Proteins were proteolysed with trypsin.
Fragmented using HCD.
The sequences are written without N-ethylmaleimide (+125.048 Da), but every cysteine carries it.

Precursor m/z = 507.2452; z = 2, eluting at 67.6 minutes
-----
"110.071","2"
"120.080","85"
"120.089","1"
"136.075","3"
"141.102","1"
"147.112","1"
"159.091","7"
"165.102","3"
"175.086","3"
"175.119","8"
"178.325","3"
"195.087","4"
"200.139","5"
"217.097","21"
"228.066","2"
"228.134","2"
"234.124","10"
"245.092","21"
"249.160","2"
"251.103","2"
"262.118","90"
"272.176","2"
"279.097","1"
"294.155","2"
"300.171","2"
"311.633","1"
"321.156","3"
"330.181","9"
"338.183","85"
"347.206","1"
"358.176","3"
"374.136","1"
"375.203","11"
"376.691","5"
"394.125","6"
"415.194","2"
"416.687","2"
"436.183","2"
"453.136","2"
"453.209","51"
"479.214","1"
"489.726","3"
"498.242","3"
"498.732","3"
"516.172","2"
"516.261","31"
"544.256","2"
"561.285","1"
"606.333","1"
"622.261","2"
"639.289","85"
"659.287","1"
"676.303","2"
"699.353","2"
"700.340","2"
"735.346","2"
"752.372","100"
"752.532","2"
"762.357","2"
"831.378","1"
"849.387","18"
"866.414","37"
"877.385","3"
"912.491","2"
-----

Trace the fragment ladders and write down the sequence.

For precursor m/z 507.2452 and charge 2+: neutral mass 1012.476 Da.

Beginning at water plus a proton (19.018), read the y ions from the C-terminus:
y1 175.119: +156.101 = R
y2 338.183: +163.064 = Y
y3 453.209: +115.026 = D
y4 639.289: +186.080 = W
y5 752.372: +113.083 = L/I
y6 866.414: +114.042 = N
From the final y ion to the whole peptide (MH+): 147.07 = F

b ladder as read from the N-terminus, with a proton (1.007) as the base:
b2 262.118: +261.111 = a gap that fits F + N (order open)
b3 375.203: +113.085 = L/I
b4 561.285: +186.082 = W
b5 676.303: +115.018 = D
Mass difference, last b ion to MH+ minus H2O: 319.17 = a gap that fits R + Y (order open)

The match is the peptide FNLWDYR. Its calculated mass is 1012.477 Da. Telling L from I takes more than these masses.

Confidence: 99%
Peaks accounted for:
752.372	y5
262.118	b2
338.183	y2
639.289	y4
120.080	F immonium
453.209	y3
866.414	y6
245.092	b2-17
849.387	y6-17
375.203	b3
234.124	a2
175.119	y1
159.091	W immonium
200.139	internal NL-28
376.691	y5^2+
136.075	Y immonium
498.732	precursor-17^2+
498.242	precursor-18^2+
321.156	y2-17
358.176	b3-17
436.183	y3-17
544.256	b4-17
228.134	internal NL
300.171	internal LW
676.303	b5
272.176	internal LW-28
251.103	internal DY-28
735.346	y5-17
622.261	y4-17
311.633	y4-17^2+
347.206	a3
561.285	b4
279.097	internal DY
659.287	b5-17